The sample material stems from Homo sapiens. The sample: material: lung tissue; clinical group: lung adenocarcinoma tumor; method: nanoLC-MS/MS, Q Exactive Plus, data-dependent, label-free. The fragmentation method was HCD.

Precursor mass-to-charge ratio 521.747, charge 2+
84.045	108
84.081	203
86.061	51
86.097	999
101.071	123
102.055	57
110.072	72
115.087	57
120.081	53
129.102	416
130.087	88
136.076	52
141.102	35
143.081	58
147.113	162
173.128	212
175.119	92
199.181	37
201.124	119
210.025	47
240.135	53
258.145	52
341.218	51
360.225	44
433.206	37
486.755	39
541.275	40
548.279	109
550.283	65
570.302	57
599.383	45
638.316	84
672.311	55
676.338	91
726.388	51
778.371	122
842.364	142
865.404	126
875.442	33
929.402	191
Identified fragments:
84.081,imm K-NH3
86.097,imm L/I
129.102,y(1)-H2O
130.087,y(1)-NH3
136.076,imm Y
147.113,y(1)
173.128,a(2)
201.124,b(2)
240.135,b(3)-H2O
258.145,b(3)
360.225,y(3)
638.316,y(5)
778.371,y(7)-CH4SO
842.364,y(7)
865.404,y(8)-CH4SO
929.402,y(8)
Interpretation: LSGM(ox)DYNVK
How sure: confident, 99%
Elemental formula: C44H71N11O16S
Share of listed intensity explained: 68%
Bond coverage: 6 of 8
Protein's organism: Homo sapiens